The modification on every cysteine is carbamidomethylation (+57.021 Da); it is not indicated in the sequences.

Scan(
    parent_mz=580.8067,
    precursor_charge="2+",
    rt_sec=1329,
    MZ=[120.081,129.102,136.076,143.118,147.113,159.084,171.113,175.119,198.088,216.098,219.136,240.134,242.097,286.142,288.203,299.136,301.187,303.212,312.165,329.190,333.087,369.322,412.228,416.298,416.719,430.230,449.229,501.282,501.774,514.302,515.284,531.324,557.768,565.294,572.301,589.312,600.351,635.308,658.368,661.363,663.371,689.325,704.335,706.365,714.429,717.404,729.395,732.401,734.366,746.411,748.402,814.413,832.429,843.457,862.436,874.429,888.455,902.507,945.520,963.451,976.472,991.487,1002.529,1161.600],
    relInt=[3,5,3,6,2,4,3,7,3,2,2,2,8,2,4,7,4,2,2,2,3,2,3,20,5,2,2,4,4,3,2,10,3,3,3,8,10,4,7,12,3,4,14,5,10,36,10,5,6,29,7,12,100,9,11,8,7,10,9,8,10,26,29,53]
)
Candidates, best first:
#1 ASGIDWDLRK, 99%
Elemental formula: C51H81N15O16
Precursor mass error: +0.2 ppm
Share of listed intensity explained: 41%
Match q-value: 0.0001
Interpreted peaks: {"832.429": "y6", "717.404": "y5", "1002.529": "y8", "416.298": "y3", "814.413": "y6-H2O", "531.324": "y4", "945.520": "y7", "129.102": "y1-H2O", "416.719": "y6++", "501.774": "y8++", "198.088": "b3-H2O", "514.302": "y4-NH3", "303.212": "y2", "286.142": "int GID", "216.098": "b3", "147.113": "y1"}

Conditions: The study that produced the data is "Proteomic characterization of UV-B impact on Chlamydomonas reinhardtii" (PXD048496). Sample from Chlamydomonas reinhardtii. Sample conditions: material: cells, membrane-enriched pellet; treatment: control (UV-B blocked); time: 16 h; medium: High Salt Medium. Proteins were digested with trypsin. For these measurements the instrument was Q Exactive HF.